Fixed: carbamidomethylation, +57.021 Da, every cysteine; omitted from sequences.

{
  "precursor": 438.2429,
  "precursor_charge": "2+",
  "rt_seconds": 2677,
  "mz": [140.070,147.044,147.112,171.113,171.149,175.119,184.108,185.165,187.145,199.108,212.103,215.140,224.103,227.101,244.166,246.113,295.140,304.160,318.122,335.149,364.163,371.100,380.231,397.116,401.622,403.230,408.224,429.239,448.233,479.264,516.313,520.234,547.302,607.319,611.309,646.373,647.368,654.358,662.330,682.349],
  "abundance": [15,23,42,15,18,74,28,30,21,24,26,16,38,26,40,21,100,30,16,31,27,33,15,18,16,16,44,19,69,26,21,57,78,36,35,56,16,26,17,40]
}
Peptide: QTVVICR (99%)
PTMs: only the fixed ones
Elemental formula: C36H66N12O11S
Intensity explained: 28%
Backbone bonds with an ion: 5 of 6
Source protein: Desmocollin 2 (Dsc2, D3ZJR7)
Species: Rattus norvegicus
Residues whose order the peaks leave open: Q1-T2
Fragment matches: y1 175.12 | y2 335.15 | y3 448.23 | y4 547.30 | y5 646.37 | y2-NH3 318.12 | b2-H2O 212.10 | prec-H2O++ 429.24

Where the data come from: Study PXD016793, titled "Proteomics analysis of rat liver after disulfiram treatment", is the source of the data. The sample under study is from Rattus norvegicus. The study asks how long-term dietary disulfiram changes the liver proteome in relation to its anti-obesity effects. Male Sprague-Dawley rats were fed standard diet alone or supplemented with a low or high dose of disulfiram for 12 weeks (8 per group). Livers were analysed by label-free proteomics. Sample conditions: strain: Sprague-Dawley; material: liver; treatment: none (standard diet alone); dose: 0 mg/kg body weight; medium: standard diet; time: 12 weeks. Cleaved with trypsin. Data were collected with HCD fragmentation on Q Exactive.